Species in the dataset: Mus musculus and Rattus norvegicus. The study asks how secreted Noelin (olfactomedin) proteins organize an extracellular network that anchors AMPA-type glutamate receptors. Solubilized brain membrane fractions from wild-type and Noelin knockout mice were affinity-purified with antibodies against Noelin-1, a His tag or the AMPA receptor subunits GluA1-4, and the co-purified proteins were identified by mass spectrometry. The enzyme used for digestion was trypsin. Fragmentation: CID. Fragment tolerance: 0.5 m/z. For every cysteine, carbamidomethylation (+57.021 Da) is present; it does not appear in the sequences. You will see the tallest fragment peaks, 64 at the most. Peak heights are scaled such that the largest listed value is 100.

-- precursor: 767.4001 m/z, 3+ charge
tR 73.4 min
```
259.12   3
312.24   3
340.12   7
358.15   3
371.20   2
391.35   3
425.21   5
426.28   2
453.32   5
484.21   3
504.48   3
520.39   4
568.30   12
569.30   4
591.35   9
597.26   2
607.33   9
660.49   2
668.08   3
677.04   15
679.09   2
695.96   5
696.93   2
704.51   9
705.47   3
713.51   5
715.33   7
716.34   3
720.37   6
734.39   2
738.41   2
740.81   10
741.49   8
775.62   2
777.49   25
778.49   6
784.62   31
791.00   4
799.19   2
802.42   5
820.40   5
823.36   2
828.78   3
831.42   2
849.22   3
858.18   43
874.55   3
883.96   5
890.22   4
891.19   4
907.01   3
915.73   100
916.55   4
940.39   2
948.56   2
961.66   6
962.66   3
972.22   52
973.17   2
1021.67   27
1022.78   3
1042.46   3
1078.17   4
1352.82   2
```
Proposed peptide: EEVIDFSKPFMSLGISIM(ox)IK - low or EEVIDFSKPFM(ox)SLGISIMIK - low
Measured neutral mass: 2299.178 Da
Labelled peaks, assuming the first:
mz,ion
259.12,b2+
340.12,b3-H2O+
358.15,b3+
453.32,b4-H2O+
520.39,y4+
568.30,b5-H2O+
569.30,b5-H2O+ iso1
607.33,y5+
677.04,y12++
715.33,b6-H2O+
716.34,b6-H2O+ iso1
720.37,y6+
740.81,y13++
777.49,y7+
778.49,y7+ iso1
784.62,y14++
791.00,b14++
802.42,b7-H2O+
820.40,b7+
858.18,y15++
891.19,b16++
915.73,y16++
948.56,b8+
972.22,y17++
1021.67,y18++
1352.82,y12+